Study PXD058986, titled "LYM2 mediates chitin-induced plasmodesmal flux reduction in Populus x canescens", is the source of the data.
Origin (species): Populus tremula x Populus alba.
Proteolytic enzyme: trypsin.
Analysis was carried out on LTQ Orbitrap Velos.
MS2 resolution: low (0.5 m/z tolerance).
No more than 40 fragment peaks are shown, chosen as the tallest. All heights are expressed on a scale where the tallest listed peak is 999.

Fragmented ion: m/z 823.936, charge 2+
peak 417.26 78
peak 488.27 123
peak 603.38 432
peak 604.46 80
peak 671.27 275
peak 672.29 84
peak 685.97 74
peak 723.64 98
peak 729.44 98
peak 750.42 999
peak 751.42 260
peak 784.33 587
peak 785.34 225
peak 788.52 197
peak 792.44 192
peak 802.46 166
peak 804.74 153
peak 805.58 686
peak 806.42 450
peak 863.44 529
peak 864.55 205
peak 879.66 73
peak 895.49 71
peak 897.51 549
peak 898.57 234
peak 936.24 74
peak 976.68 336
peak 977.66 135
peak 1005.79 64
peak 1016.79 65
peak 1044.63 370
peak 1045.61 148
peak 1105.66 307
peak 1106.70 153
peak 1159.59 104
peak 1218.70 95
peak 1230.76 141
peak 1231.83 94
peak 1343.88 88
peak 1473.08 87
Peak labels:
y6	750.42
b7	784.33
b8	897.51
y7	863.44
y5	603.38
b9	1044.63
y8	976.68
y9	1105.66
b6	671.27
y6 iso1	751.42
b8 iso1	898.57
b7 iso1	785.34
y7 iso1	864.55
y13^2	788.52
y9 iso1	1106.70
b9 iso1	1045.61
b11	1230.76
y8 iso1	977.66
y4	488.27
b10	1159.59
y10	1218.70
b11 iso1	1231.83
b12	1343.88
b6 iso1	672.29
y5 iso1	604.46
y3	417.26
b8-18	879.66
ID: ALDELEILFDALER
Probability: 99%
Molecular formula: C74H119N17O25; Monoisotopic mass: 1645.8563 Da; Intensity explained: 75%; Backbone bonds with an ion: 10 of 13; Neutral mass: 1645.857 Da